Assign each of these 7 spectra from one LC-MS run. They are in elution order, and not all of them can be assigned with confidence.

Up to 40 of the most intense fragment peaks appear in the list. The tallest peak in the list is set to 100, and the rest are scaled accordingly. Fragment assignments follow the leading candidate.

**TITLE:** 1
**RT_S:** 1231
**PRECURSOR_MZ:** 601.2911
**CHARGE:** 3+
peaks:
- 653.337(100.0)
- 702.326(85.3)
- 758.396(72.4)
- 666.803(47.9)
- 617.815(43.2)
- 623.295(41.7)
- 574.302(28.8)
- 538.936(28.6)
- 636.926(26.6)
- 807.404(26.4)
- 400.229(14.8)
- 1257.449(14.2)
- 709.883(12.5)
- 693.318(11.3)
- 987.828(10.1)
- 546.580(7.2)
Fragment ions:
  653.337 y_13-H3PO4^2
  702.326 y_13^2
  758.396 y_15-H3PO4^2
  666.803 y_12^2
  617.815 y_12-H3PO4^2
  623.295 y_11^2
  574.302 y_11-H3PO4^2
  807.404 y_15^2
  400.229 y_3
  709.883 y_14-H3PO4^2
  693.318 b_14-NH3^2
Putative peptide: STPLASPSPSPGRS[Phospho]PQR
Reliability: 45%
Could also be: STPLASPSPS[Phospho]PGRSPQR (25%); STPLASPS[Phospho]PSPGRSPQR (15%)

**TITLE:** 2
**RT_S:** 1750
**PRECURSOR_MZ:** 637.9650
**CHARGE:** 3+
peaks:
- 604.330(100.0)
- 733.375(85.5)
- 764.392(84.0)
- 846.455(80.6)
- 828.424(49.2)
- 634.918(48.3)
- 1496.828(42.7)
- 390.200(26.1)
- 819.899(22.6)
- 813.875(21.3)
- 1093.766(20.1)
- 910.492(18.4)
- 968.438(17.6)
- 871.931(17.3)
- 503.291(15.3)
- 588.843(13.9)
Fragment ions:
  604.330 y_6
  733.375 y_7
  764.392 y_15-H3PO4^2
  846.455 y_8
  828.424 y_16-H3PO4^2
  390.200 y_4
  968.438 b_10-H3PO4
  871.931 y_17-H3PO4^2
  503.291 y_5
Putative peptide: ASQSRPNS[Phospho]SALETLGGEK
Reliability: 40%
Could also be: ASQSRPNSS[Phospho]ALETLGGEK (30%); ASQS[Phospho]RPNSSALETLGGEK (15%)

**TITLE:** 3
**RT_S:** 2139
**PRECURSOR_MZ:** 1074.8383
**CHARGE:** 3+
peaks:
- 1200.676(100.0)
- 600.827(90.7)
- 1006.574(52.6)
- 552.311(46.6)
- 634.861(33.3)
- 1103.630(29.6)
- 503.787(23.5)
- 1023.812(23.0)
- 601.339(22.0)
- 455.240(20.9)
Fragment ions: -
Putative peptide: not identified

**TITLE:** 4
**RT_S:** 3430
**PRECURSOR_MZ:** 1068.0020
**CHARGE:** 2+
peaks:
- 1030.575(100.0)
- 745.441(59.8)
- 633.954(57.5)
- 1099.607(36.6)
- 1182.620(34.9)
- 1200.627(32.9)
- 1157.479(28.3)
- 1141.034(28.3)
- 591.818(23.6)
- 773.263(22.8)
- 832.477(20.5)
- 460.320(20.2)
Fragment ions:
  1030.575 y_10
  745.441 y_7
  1099.607 y_11-H3PO4
  1200.627 y_12-H3PO4
  832.477 y_8
  460.320 y_4
Putative peptide: TATVSS[Phospho]PLTS[Phospho]PTSPSTLSLK
Reliability: 40%
Could also be: TATVS[Phospho]SPLTS[Phospho]PTSPSTLSLK (25%); TAT[Phospho]VSSPLTS[Phospho]PTSPSTLSLK (10%); T[Phospho]ATVSSPLTS[Phospho]PTSPSTLSLK (5%)

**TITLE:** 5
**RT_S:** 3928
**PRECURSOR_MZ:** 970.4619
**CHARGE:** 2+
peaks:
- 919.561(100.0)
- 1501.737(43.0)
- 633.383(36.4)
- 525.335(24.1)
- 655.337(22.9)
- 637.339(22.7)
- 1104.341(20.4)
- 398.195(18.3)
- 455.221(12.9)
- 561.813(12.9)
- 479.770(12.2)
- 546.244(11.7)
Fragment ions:
  919.561 y_9
  1501.737 y_15
  525.335 y_5
  655.337 b_8-H3PO4
  398.195 b_5-H3PO4
  455.221 b_6-H3PO4
Putative peptide: ALS[Phospho]SGGSITS[Phospho]PPLSPALPK
Reliability: 30%
Could also be: ALSS[Phospho]GGSITS[Phospho]PPLSPALPK (30%); ALSSGGS[Phospho]ITS[Phospho]PPLSPALPK (15%)

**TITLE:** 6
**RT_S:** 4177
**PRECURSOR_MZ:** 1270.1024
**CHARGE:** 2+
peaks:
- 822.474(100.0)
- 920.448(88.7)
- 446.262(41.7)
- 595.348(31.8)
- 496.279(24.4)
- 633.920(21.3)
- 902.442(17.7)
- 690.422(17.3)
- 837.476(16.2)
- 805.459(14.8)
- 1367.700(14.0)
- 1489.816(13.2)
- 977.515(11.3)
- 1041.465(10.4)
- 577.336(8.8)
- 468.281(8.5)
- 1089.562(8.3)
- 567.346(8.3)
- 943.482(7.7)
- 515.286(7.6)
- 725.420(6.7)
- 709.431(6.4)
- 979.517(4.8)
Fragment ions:
  822.474 y_8-H3PO4
  920.448 y_8
  446.262 y_4
  595.348 b_6
  496.279 b_5
  902.442 y_8-H2O
  690.422 b_7-H2O
  837.476 b_8
  577.336 b_6-H2O
  468.281 a_5
  515.286 y_5-H3PO4
  725.420 y_7-H3PO4
Putative peptide: TPSPLVLEGTIEQSS[Phospho]PPLS[Phospho]PTTK
Reliability: 50%
Could also be: TPSPLVLEGT[Phospho]IEQSSPPLS[Phospho]PTTK (30%); TPSPLVLEGTIEQS[Phospho]SPPLS[Phospho]PTTK (5%)

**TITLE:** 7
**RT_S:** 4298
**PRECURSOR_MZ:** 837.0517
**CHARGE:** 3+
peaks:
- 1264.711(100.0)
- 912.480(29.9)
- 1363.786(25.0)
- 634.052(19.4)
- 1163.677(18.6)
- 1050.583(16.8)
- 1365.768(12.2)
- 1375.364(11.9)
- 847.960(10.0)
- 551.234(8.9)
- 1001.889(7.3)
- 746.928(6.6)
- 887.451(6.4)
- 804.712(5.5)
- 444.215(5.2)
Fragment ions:
  1264.711 y_10
  1363.786 y_11
  1163.677 y_9
  1050.583 y_8
  887.451 y_15^2
Putative peptide: SMDSSDLS[Phospho]DGAVTLQEYLELKK
Reliability: 25%
Could also be: SMDS[Phospho]SDLSDGAVTLQEYLELKK (15%); SMDSS[Phospho]DLSDGAVTLQEYLELKK (15%); S[Phospho]MDSSDLSDGAVTLQEYLELKK (10%)

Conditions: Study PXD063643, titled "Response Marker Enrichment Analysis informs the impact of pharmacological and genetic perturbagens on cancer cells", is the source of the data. Sample origin: Homo sapiens. Cells lysed in urea buffer, digested with trypsin beads, desalted on C18 plus carbon tips, phosphopeptides enriched with TiO2; label-free LC-MS/MS on a Q Exactive. Recorded for this sample: strain: MV4-11; material: acute myeloid leukaemia cell line cells; health: acute myeloid leukaemia; treatment: cytarabine; dose: 2 µM; time: 6 h; extract: phosphopeptide enrichment (TiO2). The enzyme used for digestion was trypsin. The experiment used Q Exactive as its mass spectrometer.